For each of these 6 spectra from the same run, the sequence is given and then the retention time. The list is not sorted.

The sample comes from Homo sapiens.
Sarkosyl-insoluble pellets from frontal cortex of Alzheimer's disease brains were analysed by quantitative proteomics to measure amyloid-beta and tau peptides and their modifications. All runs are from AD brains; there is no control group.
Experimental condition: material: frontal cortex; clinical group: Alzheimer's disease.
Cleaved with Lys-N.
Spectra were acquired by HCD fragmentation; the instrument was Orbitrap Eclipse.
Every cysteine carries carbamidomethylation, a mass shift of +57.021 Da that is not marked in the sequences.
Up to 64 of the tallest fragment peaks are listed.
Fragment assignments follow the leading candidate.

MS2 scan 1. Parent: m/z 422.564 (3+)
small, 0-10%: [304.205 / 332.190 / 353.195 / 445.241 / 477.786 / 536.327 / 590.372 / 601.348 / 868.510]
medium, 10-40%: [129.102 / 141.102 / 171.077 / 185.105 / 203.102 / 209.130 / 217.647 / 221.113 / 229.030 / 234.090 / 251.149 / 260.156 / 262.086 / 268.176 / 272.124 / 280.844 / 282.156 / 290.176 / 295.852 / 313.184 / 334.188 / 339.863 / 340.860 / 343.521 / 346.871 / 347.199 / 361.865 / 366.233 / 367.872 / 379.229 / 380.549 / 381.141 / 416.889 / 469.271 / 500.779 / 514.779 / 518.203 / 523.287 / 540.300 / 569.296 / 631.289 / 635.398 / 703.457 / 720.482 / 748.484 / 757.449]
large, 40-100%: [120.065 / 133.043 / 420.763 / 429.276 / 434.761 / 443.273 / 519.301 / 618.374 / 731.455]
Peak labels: y1 120.065 | y2 221.113 | y3 381.141 | y4 518.203 | y5 631.289 | y10^2+ 569.296 | b5 536.327 | b6 635.398 | b7 748.484 | b8^2+ 443.273 | b9^2+ 523.287 | y2-18 203.102 | b2-17 268.176 | b5-17 519.301 | b5-17^2+ 260.156 | b6-17 618.374 | b7-17 731.455 | b7-17^2+ 366.233 | b8-17 868.510 | b8-17^2+ 434.761 | b9-17^2+ 514.779 | a7 720.482 | prec-17^3+ 416.889 | int(CT-28) 234.090 | int(LH) 251.149 | int(CT) 262.086 | int(PPGVLH) 601.348 | immonium C(cam) 133.043
ID: KRPPGVLHCTT [very high, 99%]
Elution time: 20.9 minutes

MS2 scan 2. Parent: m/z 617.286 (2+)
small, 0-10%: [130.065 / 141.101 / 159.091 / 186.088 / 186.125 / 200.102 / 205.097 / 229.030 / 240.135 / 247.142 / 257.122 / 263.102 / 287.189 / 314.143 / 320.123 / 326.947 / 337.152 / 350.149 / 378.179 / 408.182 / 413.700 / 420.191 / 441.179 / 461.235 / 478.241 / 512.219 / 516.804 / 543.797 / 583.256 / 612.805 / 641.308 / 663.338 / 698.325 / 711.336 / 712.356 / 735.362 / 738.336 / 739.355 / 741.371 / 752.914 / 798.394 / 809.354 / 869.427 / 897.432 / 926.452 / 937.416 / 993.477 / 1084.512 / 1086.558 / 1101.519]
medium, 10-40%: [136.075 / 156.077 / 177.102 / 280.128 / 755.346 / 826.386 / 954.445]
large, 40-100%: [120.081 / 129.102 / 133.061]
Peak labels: y1 133.061 | y2 280.128 | y3 337.152 | y4 408.182 | b3 478.241 | b4 641.308 | b5 755.346 | b5^2+ 378.179 | b6 826.386 | b6^2+ 413.700 | b7 897.432 | b8 954.445 | b9 1101.519 | y2-17 263.102 | y3-17 320.123 | b5-17 738.336 | b6-17 809.354 | b8-17 937.416 | a2 287.189 | a6 798.394 | a7 869.427 | a8 926.452 | int(GF-28) 177.102 | int(NA) 186.088 | int(AAG) 200.102 | int(GF) 205.097 | int(NAA) 257.122 | int(NAAG) 314.143 | int(WY) 350.149 | int(YYN) 441.179 | immonium F 120.081 | immonium Y 136.075 | immonium W 159.091
ID: KWYYNAAGFN [very high, 99%]
Elution time: 64.6 minutes

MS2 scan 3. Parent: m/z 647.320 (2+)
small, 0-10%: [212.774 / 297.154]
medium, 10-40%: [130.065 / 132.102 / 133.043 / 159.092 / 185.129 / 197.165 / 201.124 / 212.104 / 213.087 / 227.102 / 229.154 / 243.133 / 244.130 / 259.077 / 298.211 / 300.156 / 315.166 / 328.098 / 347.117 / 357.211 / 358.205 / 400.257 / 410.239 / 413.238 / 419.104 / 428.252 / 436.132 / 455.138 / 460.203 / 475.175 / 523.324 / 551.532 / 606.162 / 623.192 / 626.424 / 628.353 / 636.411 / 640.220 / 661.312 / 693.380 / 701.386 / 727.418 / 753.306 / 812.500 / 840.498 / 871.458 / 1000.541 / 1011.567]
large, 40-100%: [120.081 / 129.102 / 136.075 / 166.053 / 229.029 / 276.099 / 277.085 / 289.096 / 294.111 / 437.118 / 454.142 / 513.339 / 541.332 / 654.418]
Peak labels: y1 166.053 | y2 294.111 | y3 454.142 | y4 640.220 | y5 753.306 | b2 244.130 | b3 315.166 | b4 428.252 | b5 541.332 | b6 654.418 | b7 840.498 | y2-18 276.099 | y2-17 277.085 | y3-18 436.132 | y3-17 437.118 | y4-17 623.192 | b2-17 227.102 | b3-18 297.154 | b4-18 410.239 | b5-18 523.324 | b6-18 636.411 | a4 400.257 | a5 513.339 | a6 626.424 | a7 812.500 | int(AL) 185.129 | int(CQ) 289.096 | int(ALL) 298.211 | int(DAL) 300.156 | int(WC) 347.117 | int(DALL) 413.238 | int(LWC) 460.203 | int(WCQ) 475.175 | immonium C(cam) 133.043 | immonium W 159.092
ID: KDALLLWCQM(+15.99) [very high, 99%]
Elution time: 84.9 minutes

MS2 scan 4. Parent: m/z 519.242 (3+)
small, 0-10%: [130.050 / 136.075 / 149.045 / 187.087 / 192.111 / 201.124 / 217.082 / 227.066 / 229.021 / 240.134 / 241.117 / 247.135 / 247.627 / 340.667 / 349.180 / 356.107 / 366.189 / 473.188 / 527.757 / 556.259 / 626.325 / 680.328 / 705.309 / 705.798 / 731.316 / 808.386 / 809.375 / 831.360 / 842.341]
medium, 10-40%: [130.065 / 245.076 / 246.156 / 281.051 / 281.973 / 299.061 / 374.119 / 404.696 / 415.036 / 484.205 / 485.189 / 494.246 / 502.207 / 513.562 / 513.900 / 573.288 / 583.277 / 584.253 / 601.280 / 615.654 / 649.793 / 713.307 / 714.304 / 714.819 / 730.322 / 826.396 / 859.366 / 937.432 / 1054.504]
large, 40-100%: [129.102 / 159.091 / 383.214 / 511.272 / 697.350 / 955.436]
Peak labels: y2 246.156 | y3 383.214 | y3^2+ 192.111 | y4 511.272 | y5 697.350 | y5^2+ 349.180 | y6 826.396 | y7 955.436 | y8 1054.504 | y8^2+ 527.757 | y10^2+ 649.793 | y11^2+ 714.304 | b3^2+ 187.087 | b4 502.207 | b5 601.280 | b6 730.322 | b7 859.366 | y3-17 366.189 | y4-17 494.246 | y4-17^2+ 247.627 | y5-17 680.328 | y5-17^2+ 340.667 | y6-18 808.386 | y6-17 809.375 | y6-18^2+ 404.696 | y7-18 937.432 | y11-18^2+ 705.309 | y11-17^2+ 705.798 | b2-18 240.134 | b2-17 241.117 | b4-18 484.205 | b4-17 485.189 | b5-18 583.277 | b5-17 584.253 | b7-17 842.341 | a5 573.288 | prec-17^3+ 513.562 | int(ED-28) 217.082 | int(ED-18) 227.066 | int(ED) 245.076 | int(EDE-18) 356.107 | int(EDE) 374.119 | int(EDEV) 473.188 | immonium W 159.091 | prec-17^3+ isotope 513.900
ID: KEDEVEEWQHRA [very high, 99%]
Elution time: 30.8 minutes

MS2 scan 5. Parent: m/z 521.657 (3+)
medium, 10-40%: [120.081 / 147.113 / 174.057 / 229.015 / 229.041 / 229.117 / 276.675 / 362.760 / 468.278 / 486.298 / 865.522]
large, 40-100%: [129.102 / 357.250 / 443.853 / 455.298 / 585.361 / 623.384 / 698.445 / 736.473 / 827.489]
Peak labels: y1 147.113 | y3 357.250 | y4 486.298 | y5 585.361 | y6 698.445 | y7 827.489 | b4 455.298 | b6 623.384 | b7 736.473 | b8 865.522 | y1-18 129.102 | y4-18 468.278 | int(VE) 229.117
ID: KNVIPALELVEPIK [very high, 99%]
Elution time: 83.6 minutes

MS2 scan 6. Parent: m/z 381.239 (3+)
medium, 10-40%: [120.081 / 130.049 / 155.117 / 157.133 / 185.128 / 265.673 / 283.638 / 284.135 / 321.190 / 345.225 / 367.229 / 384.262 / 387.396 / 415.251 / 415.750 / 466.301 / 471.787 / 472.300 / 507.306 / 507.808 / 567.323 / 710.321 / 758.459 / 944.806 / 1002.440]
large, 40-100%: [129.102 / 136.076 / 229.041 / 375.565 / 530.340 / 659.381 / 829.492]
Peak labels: y3 345.225 | y5 530.340 | y5^2+ 265.673 | y6 659.381 | y7 758.459 | y8 829.492 | y8^2+ 415.251 | y9^2+ 471.787 | y10^2+ 507.306 | b4 384.262 | y6-18^2+ 321.190 | b4-17 367.229 | b5-17 466.301 | prec-17^3+ 375.565 | int(AL-28) 157.133 | int(AL) 185.128 | y10^2+ isotope 507.808
ID: KALAVEGKRIG [very high, 99%]
Elution time: 23.4 minutes